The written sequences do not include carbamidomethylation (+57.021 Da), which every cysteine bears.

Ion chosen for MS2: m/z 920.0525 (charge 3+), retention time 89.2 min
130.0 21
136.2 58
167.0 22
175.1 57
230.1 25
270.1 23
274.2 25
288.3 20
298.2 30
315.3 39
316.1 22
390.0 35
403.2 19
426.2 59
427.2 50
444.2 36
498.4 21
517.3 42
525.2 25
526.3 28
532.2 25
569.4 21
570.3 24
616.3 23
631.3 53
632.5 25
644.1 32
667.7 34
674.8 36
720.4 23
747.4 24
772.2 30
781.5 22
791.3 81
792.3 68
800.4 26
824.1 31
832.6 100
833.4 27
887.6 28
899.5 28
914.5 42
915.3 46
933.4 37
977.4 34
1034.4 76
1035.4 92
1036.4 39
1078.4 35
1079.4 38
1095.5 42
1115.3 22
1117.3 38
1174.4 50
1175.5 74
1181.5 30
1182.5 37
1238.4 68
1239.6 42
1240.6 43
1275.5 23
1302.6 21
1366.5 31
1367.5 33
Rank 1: QWEVCNDYPSLQGM(+15.99)GWCNNEVR
Estimated probability: 99%
Alternatives: none
Monoisotopic mass: 2757.1370 Da | Error: -0.5 ppm | Backbone bonds with an ion: 13 of 21 | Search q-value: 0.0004 | Measured neutral mass: 2757.136 Da | Stretches of unproven order: Q1-E3, V4-Y8, P9-L11
Interpreted peaks:
m/z 136.2: imm(Y)
m/z 175.1: y1
m/z 274.2: y2
m/z 298.2: b2-NH3
m/z 403.2: y3
m/z 426.2: b3-H2O
m/z 444.2: b3
m/z 517.3: y4
m/z 525.2: b4-H2O
m/z 526.3: b4-NH3
m/z 631.3: y5
m/z 791.3: y6
m/z 832.6: y14^2
m/z 915.3: b7-NH3
m/z 977.4: y7
m/z 1034.4: y8
m/z 1078.4: b8-NH3
m/z 1095.5: b8
m/z 1174.4: b9-H2O
m/z 1181.5: y9
m/z 1238.4: y10
m/z 1239.6: y10+i
m/z 1366.5: y11
m/z 1367.5: y11+i

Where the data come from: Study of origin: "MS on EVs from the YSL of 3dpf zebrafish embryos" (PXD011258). The origin of the sample is Danio rerio. Sample details: material: extracellular vesicles. The protein sample was treated with trypsin for digestion. Precursors were fragmented using HCD; instrument: LTQ Orbitrap. Expect fragment mass errors of up to 0.5 m/z.